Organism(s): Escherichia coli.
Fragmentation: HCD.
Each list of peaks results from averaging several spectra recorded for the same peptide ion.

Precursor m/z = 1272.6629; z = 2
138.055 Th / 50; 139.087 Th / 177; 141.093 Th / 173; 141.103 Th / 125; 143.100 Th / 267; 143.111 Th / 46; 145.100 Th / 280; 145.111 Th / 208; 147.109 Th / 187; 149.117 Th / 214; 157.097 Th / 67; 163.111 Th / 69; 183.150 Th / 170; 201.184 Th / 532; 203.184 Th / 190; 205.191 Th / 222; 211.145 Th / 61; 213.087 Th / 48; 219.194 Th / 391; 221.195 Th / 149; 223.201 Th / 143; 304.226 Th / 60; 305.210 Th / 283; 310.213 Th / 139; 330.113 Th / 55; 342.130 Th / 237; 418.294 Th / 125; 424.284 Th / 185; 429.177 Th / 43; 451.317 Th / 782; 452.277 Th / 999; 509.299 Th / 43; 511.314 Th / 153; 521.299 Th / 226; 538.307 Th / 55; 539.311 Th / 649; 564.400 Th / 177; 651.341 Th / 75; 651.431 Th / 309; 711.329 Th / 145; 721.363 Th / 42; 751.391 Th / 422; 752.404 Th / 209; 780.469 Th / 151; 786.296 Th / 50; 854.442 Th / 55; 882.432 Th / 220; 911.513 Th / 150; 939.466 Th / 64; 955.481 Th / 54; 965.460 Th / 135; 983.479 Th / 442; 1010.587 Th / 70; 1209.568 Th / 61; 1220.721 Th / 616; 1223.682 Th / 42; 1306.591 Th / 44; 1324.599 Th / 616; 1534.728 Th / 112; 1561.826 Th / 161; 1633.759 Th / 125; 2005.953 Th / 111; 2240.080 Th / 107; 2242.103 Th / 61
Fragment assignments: 451.317 = y1 | 564.400 = y2 | 651.431 = y3 | 780.469 = y4 | 911.513 = y5 | 1010.587 = y6 | 1220.721 = y8 | 1561.826 = y11 | 452.277 = b1 | 539.311 = b2 | 751.391 = b4 | 882.432 = b5 | 983.479 = b6 | 1209.568 = b8 | 1324.599 = b9 | 1534.728 = b11 | 521.299 = b2-H2O | 965.460 = b6-H2O | 1306.591 = b9-H2O | 424.284 = a1 | 511.314 = a2 | 854.442 = a5 | 955.481 = a6 | 183.150 = int PI-CO | 211.145 = int PI | 213.087 = int PD | 310.213 = int PIV | 342.130 = int PED | 651.341 = int PEDPIV | 305.210 = whole tag | 752.404 = b4 13C
Peptide call: (itraq8)-FSPDMTPEDPIVMESIK(itraq8)
Probability correct: 0.99
Alternative assignments: none in contention
Modified residues: an iTRAQ 8-plex tag on the N-terminus and an iTRAQ 8-plex tag on K17
Calculated mass: 2543.3113 Da
Matched intensity: 63%
Source protein: Thioredoxin/glutathione peroxidase BtuE (btuE, P06610)
Location: 162-178
Residues the ladder does not order: P3-D4, P7-E8, P10-I11